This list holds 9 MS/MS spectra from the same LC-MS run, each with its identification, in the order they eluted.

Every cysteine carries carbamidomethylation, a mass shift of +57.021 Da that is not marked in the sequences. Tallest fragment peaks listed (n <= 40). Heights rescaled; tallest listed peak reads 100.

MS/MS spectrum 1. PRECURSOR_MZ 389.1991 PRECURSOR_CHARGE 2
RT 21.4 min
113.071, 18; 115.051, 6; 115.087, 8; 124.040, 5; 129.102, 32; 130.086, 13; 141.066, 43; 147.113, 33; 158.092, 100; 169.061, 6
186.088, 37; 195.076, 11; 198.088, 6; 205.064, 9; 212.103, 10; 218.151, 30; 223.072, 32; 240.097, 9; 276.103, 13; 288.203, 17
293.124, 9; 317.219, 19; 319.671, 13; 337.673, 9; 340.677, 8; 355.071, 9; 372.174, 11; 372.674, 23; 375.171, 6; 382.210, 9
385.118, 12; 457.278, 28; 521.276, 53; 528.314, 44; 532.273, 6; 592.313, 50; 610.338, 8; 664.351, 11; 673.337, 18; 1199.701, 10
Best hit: NAAGM[+15.9949]VAK
P(correct): 0.99
PTMs: oxidation on M5
Theoretical neutral mass: 776.3851 Da
Intensity explained: 61%
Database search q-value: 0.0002
Taxon: Drosophila melanogaster
Marked peaks:
  147.11 y1
  218.15 y2
  317.22 y3
  521.28 y5
  592.31 y6
  186.09 b2
  129.10 y1-H2O
  130.09 y1-NH3
  457.28 y5-CH4SO
  528.31 y6-CH4SO
  169.06 b2-NH3
  240.10 b3-NH3
  158.09 a2
  205.06 int GM[+15.9949]
  276.10 int AGM[+15.9949]
  375.17 int AGM[+15.9949]V

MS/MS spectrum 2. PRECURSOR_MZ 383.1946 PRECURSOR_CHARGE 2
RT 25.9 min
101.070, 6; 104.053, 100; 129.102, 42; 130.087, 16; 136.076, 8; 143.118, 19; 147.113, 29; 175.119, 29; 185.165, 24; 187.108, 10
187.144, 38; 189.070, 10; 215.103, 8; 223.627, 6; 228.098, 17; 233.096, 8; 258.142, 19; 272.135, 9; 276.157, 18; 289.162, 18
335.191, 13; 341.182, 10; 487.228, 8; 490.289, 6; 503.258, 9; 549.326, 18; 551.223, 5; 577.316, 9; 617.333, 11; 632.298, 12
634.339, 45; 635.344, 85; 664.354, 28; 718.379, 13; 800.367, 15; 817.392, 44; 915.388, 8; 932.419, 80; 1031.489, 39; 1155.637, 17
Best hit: MGSTIEK
P(correct): 0.99
PTMs: none
Theoretical neutral mass: 764.3738 Da
Intensity explained: 34%
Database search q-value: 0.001
Taxon: Drosophila melanogaster
Marked peaks:
  147.11 y1
  276.16 y2
  490.29 y4
  577.32 y5
  289.16 y5^2
  634.34 y6
  189.07 b2
  129.10 y1-H2O
  130.09 y1-NH3
  258.14 y2-H2O
  104.05 imm. M

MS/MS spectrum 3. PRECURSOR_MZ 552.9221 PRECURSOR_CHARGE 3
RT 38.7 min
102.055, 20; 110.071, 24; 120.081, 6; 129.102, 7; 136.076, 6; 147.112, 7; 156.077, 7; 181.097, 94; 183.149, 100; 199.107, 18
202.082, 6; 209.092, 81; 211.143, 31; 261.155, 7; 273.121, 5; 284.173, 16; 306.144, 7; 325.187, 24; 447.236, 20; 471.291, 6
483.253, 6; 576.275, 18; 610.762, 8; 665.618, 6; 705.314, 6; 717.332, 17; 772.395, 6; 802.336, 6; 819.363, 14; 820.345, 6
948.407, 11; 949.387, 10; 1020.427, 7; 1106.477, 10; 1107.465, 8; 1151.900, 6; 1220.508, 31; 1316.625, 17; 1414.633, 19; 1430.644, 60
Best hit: EPPINSAENEEYHK
P(correct): 0.99
PTMs: none
Theoretical neutral mass: 1655.7427 Da
Intensity explained: 71%
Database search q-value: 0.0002
Taxon: Drosophila melanogaster
Marked peaks:
  147.11 y1
  284.17 y2
  447.24 y3
  576.28 y4
  705.31 y5
  819.36 y6
  948.41 y7
  1106.48 y9
  1220.51 y10
  610.76 y10^2
  1430.64 y12
  129.10 y1-H2O
  802.34 y6-NH3
  209.09 b2-H2O
  306.14 b3-H2O
  102.06 a1
  199.11 a2
  183.15 int PI-CO
  202.08 int NS
  211.14 int PI
  273.12 int NSA
  325.19 int PIN
  483.25 int PINSA
  110.07 imm. H
  136.08 imm. Y

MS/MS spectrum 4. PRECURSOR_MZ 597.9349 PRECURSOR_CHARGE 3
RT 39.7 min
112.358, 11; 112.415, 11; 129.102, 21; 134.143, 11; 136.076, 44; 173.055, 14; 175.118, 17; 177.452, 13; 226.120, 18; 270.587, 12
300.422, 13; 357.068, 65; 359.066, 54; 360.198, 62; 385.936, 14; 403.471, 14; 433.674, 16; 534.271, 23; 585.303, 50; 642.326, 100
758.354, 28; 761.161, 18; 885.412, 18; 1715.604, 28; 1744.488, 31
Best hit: GDQGEVGYTGADGPQGQR
P(correct): 0.90
PTMs: none
Theoretical neutral mass: 1790.7820 Da
Intensity explained: 46%
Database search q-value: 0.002
Taxon: Drosophila melanogaster
Marked peaks:
  175.12 y1
  360.20 y3
  585.30 y5
  642.33 y6
  885.41 y9
  173.06 b2
  226.12 int PQ
  136.08 imm. Y

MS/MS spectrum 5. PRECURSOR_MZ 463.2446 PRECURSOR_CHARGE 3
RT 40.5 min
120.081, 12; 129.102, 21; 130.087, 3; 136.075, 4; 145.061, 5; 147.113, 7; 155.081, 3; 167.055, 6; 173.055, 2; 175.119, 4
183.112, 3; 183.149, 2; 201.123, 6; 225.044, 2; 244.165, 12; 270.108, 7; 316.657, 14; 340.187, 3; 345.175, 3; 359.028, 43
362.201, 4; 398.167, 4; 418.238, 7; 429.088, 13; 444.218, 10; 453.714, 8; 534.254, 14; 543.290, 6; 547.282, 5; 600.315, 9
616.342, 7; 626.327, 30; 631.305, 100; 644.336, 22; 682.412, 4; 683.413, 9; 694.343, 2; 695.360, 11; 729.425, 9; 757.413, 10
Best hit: SRAEVTLPGDQSK
P(correct): 0.99
PTMs: none
Theoretical neutral mass: 1386.7103 Da
Intensity explained: 62%
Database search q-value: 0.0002
Marked peaks:
  147.11 y1
  362.20 y3
  534.25 y5
  631.31 y6
  444.22 b4
  543.29 b5
  644.34 b6
  757.41 b7
  129.10 y1-H2O
  130.09 y1-NH3
  345.18 y3-NH3
  626.33 b6-H2O
  616.34 a6
  729.43 a7
  145.06 int GD-CO
  155.08 int PG
  173.06 int GD
  183.11 int VT-H2O
  201.12 int VT
  270.11 int PGD
  398.17 int PGDQ

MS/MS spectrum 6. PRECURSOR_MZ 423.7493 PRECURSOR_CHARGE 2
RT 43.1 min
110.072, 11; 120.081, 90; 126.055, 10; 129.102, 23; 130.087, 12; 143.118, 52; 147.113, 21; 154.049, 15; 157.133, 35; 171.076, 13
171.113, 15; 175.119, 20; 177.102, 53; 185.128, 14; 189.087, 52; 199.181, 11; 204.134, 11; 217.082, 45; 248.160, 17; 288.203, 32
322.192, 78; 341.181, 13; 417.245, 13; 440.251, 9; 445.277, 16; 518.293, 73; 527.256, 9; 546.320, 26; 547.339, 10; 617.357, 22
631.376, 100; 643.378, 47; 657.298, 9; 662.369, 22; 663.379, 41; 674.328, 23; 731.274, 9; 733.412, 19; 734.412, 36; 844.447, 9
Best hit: LADLSVTK
P(correct): 0.90
PTMs: none
Theoretical neutral mass: 845.4858 Da
Intensity explained: 15%
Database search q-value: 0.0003
Taxon: Drosophila melanogaster
Marked peaks:
  147.11 y1
  248.16 y2
  547.34 y5
  662.37 y6
  733.41 y7
  185.13 b2
  129.10 y1-H2O
  130.09 y1-NH3
  157.13 a2

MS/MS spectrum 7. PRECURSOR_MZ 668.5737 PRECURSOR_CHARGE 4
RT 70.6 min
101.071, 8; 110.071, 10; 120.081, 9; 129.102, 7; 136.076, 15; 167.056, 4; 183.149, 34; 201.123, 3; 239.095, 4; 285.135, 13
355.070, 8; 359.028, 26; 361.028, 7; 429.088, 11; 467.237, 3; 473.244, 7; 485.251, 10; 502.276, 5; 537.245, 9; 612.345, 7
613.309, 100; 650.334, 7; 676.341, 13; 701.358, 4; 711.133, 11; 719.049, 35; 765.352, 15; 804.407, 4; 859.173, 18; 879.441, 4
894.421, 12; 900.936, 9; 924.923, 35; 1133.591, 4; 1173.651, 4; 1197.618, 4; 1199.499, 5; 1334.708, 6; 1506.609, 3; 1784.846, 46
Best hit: HFTVQPIPCEQHGYVLDLGSM[+15.9949]AR
P(correct): 0.90
PTMs: oxidation on M21
Theoretical neutral mass: 2670.2683 Da
Intensity explained: 55%
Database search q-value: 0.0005
Marked peaks:
  537.25 y5
  650.33 y6
  765.35 y7
  924.92 y16^2
  285.14 b2
  485.25 b4
  613.31 b5
  473.24 y5-CH4SO
  701.36 y7-CH4SO
  1133.59 y11-CH4SO
  1784.85 y16-CH4SO
  467.24 b4-H2O
  201.12 int TV
  101.07 imm. Q
  110.07 imm. H
  120.08 imm. F
  136.08 imm. Y

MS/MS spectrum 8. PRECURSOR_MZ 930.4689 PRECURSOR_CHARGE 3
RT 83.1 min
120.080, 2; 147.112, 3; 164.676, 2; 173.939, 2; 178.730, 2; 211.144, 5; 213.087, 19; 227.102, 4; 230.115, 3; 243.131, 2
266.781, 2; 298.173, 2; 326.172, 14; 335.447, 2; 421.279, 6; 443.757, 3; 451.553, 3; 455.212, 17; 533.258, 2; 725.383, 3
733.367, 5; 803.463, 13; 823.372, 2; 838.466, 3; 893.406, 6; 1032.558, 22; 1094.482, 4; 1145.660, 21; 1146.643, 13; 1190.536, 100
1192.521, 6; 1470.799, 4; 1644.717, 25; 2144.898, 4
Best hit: LPPLPEGVTQIPDIEPEACSLEQEK
P(correct): 0.90
PTMs: only the fixed ones
Theoretical neutral mass: 2788.3841 Da
Intensity explained: 83%
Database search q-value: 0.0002
Taxon: Drosophila melanogaster
Marked peaks:
  147.11 y1
  533.26 y4
  733.37 y6
  893.41 y7
  1190.54 y10
  1644.72 y14
  211.14 b2
  421.28 b4
  803.46 b8
  1032.56 b10
  1145.66 b11
  1470.80 b14
  213.09 int PD
  227.10 int PE
  230.12 int TQ
  243.13 int IE
  326.17 int IPD
  455.21 int PDIE

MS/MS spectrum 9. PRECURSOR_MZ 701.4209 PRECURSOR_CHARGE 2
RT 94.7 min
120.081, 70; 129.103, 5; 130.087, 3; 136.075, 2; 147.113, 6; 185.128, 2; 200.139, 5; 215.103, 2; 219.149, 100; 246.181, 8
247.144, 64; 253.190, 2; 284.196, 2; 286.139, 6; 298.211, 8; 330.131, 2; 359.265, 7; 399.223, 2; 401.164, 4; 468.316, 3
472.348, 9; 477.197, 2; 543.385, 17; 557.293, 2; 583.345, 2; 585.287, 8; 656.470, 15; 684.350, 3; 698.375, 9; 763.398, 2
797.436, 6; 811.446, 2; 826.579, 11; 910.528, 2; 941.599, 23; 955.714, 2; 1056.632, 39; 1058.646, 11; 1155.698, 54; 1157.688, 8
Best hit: VFVDDGLIALIVK
P(correct): 0.99
PTMs: none
Theoretical neutral mass: 1400.8279 Da
Intensity explained: 87%
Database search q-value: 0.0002
Marked peaks:
  147.11 y1
  246.18 y2
  359.27 y3
  472.35 y4
  543.39 y5
  656.47 y6
  826.58 y8
  941.60 y9
  1056.63 y10
  1155.70 y11
  247.14 b2
  129.10 y1-H2O
  130.09 y1-NH3
  219.15 a2
  185.13 int IA
  215.10 int VD
  284.20 int GLI
  286.14 int DGL
  298.21 int LIA
  330.13 int VDD
  399.22 int DGLI
  401.16 int DDGL
  477.20 int FVDD
  120.08 imm. F

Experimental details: The specimen is from Drosophila melanogaster. Sperm in LDS buffer with reducing agent, 1D SDS-PAGE, in-gel trypsin digestion; nano C18 EASY-spray column, 120 min acetonitrile gradient; Q Exactive, data-dependent Top 20 MS/MS. Experimental condition: strain: w1118; material: sperm from seminal vesicles; time: 7 days old; medium: cornmeal medium. enzyme=trypsin. Spectrometer: Q Exactive.